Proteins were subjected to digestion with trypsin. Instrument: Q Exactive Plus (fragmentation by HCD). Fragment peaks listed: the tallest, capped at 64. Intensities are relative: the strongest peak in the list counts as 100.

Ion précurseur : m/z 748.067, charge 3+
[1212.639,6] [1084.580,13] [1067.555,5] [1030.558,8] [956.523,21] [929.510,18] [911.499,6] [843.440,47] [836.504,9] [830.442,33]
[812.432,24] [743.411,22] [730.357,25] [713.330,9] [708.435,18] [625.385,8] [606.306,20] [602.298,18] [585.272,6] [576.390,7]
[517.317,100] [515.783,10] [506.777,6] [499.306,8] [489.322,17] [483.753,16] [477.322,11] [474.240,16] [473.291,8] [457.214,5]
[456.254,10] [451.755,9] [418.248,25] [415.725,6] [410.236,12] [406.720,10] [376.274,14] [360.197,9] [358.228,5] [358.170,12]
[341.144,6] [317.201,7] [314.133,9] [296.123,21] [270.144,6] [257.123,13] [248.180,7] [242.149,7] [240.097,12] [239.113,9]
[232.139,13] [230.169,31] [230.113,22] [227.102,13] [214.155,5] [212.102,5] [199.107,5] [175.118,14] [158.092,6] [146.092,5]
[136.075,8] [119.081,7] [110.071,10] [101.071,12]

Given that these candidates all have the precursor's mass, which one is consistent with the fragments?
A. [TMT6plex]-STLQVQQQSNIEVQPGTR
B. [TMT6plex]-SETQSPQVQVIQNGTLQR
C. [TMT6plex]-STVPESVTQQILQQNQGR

Candidate C: [TMT6plex]-STVPESVTQQILQQNQGR. Counting the matched b and y ions gives 3 for A, 4 for B and 17 for C.

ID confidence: secure, 99%
Matched peaks: 101.071 immonium Q, 158.092 y1-NH3, 175.118 y1, 199.107 int. PE-CO, 212.102 int. TQ-H2O, 214.155 int. QI-CO, 227.102 int. PE, 230.113 int. TQ, 230.169 tag ion, 232.139 y2, 242.149 int. QI, 257.123 int. QQ, 296.123 int. PES-H2O, 314.133 int. PES, 317.201 b1, 358.170 int. TQQ, 360.197 y3, 418.248 b2, 457.214 y4-NH3, 474.240 y4, 489.322 a3, 499.306 b3-H2O, 517.317 b3, 585.272 y5-NH3, 602.298 y5, 713.330 y6-NH3, 730.357 y6, 743.411 b5, 812.432 b6-H2O, 830.442 b6, 843.440 y7, 911.499 b7-H2O, 929.510 b7, 956.523 y8, 1030.558 b8, 1067.555 y9-NH3, 1084.580 y9, 1212.639 y10